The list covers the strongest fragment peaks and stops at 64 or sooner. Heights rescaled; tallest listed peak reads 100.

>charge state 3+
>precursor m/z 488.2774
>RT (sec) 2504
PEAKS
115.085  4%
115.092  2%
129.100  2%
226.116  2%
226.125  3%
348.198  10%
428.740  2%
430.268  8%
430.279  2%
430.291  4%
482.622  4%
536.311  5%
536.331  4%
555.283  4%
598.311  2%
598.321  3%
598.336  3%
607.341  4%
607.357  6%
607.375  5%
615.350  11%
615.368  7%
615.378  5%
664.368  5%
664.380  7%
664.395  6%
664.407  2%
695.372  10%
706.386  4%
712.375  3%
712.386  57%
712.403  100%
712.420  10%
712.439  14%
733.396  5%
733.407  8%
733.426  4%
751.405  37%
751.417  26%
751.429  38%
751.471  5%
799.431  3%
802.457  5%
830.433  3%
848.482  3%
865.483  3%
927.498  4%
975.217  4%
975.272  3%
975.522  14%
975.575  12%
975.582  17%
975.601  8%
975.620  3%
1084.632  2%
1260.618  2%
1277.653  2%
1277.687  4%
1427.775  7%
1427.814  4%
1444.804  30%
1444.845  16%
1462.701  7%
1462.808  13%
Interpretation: KFFLAGSPQGGVVR, probable, 90%
Modifications: none
Backbone bonds with an ion: 6 of 13
Observed mass: 1461.810 Da
Residues the ladder does not order: K1-L4, Q9-G10, G11-R14
Peak annotations: y7-NH3++ at 348.198, y9++ at 428.740, y4 at 430.279, b4 at 536.331, y6-NH3 at 598.336, b5 at 607.357, y6 at 615.350, b6 at 664.380, y7-NH3 at 695.372, y7 at 712.403, b7-H2O at 733.407, b7 at 751.417, y8 at 799.431, b8 at 848.482, y10 at 927.498, prec at 1462.808

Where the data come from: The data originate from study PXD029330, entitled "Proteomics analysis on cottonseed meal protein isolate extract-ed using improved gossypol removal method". Taxonomy: Gossypium hirsutum. The sample: material: cottonseed meal protein isolate; treatment: gossypol removal (phosphoric acid in ethanol). The proteins were cleaved with trypsin. The mass spectrometer used for acquisition was TripleTOF 6600.